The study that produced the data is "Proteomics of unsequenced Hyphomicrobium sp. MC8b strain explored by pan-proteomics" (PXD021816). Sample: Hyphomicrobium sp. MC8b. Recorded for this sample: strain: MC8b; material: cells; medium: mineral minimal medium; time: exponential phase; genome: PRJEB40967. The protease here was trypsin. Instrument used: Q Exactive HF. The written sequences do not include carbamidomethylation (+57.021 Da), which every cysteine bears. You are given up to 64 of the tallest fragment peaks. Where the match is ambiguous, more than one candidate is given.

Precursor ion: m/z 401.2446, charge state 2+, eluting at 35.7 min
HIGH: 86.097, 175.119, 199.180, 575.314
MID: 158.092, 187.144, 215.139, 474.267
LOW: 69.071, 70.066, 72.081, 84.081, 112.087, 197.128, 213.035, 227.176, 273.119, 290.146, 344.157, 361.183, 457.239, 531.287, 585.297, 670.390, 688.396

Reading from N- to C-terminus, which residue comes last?
Arginine, R.

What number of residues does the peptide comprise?
It has 7 residues.

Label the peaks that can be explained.
y1 +R at 175.119 | y2 +D at 290.146 | y3 +A at 361.183 | y4 +L at 474.267 | y5 +T at 575.314 | y6 +I at 688.396 | b2 +II at 227.176 | y1-NH3 at 158.092 | y2-NH3 at 273.119 | y3-NH3 at 344.157 | y4-NH3 at 457.239 | y6-H2O at 670.390 | a2 at 199.180 | IT-CO internal at 187.144 | IT-H2O internal at 197.128 | IT internal at 215.139 | immonium L/I at 86.097 | immonium R-NH3 at 112.087

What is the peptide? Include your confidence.
1. IITLADR, confident, 99%

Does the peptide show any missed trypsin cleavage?
None were missed.